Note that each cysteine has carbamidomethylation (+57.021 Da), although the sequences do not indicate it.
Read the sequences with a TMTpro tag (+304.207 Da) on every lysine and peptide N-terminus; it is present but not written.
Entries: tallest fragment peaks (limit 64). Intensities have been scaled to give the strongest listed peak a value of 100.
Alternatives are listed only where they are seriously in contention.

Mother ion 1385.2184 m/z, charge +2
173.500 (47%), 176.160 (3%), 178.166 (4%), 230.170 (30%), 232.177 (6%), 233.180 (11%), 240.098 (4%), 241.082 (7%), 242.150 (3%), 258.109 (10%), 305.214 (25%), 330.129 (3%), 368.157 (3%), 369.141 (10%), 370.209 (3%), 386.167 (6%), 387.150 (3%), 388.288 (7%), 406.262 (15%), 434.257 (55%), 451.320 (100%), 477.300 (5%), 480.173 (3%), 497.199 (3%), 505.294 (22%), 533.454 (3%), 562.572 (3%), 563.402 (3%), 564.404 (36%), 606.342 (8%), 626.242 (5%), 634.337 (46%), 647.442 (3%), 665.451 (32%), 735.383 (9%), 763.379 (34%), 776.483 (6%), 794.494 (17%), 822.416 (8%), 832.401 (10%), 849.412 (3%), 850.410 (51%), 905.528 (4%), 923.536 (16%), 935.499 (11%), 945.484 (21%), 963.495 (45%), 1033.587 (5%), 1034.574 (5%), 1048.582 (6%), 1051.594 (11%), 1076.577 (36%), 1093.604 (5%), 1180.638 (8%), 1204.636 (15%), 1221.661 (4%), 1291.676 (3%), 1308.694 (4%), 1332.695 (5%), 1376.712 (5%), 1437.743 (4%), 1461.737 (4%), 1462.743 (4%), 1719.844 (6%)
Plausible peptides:
* EAEESLLQQEQEQEETLK (high)
Modified residues: only the fixed ones; Elemental formula: C105[13C]14H195N25[15N]4O45; Explained intensity: 83%; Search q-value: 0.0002; Protein: GRIP1-associated protein 1 (Gripap1, Q9JHZ4); Residues: 527-544
Peak assignments:
240.098 → int(QE-H2O)
242.150 → int(LQ)
258.109 → int(QE)
305.214 → cleaved tag
330.129 → int(AEE)
368.157 → int(QQE-H2O)
369.141 → int(EQE-H2O)
370.209 → int(LQQ)
386.167 → int(QQE)
387.150 → int(EQE)
406.262 → a1
434.257 → b1
451.320 → y1
477.300 → a2
505.294 → b2
564.404 → y2
606.342 → a3
634.337 → b3
647.442 → y3-H2O
665.451 → y3
735.383 → a4
763.379 → b4
776.483 → y4-H2O
794.494 → y4
822.416 → a5
832.401 → b5-H2O
850.410 → b5
905.528 → y5-H2O
923.536 → y5
935.499 → a6
945.484 → b6-H2O
963.495 → b6
1033.587 → y6-H2O
1034.574 → y6-NH3
1048.582 → a7
1051.594 → y6
1076.577 → b7
1180.638 → y7
1204.636 → b8
1291.676 → y8-NH3
1308.694 → y8
1332.695 → b9
1376.712 → p-NH3²⁺
1437.743 → y9
1461.737 → b10
1462.743 → b10+i

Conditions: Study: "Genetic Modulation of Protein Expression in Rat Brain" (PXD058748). The sample was sourced from Rattus norvegicus. Digested with trypsin. Measured on Orbitrap Fusion (HCD).